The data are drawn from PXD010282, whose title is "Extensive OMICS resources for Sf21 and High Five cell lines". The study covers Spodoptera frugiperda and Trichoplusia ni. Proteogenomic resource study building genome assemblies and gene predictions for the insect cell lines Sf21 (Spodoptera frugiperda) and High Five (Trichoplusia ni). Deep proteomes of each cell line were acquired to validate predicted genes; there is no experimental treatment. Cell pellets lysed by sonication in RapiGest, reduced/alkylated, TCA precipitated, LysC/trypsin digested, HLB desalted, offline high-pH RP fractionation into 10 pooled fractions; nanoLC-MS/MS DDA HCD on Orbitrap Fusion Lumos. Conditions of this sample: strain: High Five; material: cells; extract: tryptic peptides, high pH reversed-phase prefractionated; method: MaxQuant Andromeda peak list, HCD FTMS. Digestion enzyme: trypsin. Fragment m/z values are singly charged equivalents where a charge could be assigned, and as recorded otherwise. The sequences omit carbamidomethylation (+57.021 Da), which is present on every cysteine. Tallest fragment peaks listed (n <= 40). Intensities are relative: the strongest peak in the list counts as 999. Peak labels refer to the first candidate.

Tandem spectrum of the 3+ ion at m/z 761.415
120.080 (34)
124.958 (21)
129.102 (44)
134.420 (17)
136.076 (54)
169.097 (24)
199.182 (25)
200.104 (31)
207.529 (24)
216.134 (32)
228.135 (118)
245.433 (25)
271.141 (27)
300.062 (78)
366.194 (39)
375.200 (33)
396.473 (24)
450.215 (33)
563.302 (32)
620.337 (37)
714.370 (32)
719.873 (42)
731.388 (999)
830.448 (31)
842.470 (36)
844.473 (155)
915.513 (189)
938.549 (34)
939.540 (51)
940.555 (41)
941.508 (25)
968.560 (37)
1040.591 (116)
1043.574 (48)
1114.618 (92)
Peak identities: 450.215 y4; 563.302 y5; 731.388 y7; 366.194 y7(2+); 844.473 y8; 915.513 y9; 1043.574 y10; 1114.618 y11; 228.135 b2; 375.200 b3; 830.448 b7; 1040.591 b9; 620.337 b11(2+); 714.370 y7-17; 169.097 internal-PA; 200.104 internal-QA; 271.141 internal-AQA; 120.080 imm. F
Interpretation: LNFEKPTPIQAQAIPAIMSGR
ID confidence: 0.99
Modifications: none
Explained intensity: 77%
Bond coverage: 11 of 20
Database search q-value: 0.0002
Observed mass: 2281.223 Da
Order taken from the database: L1-N2, E4-T7, P8-I9, P15-A16, M18-R21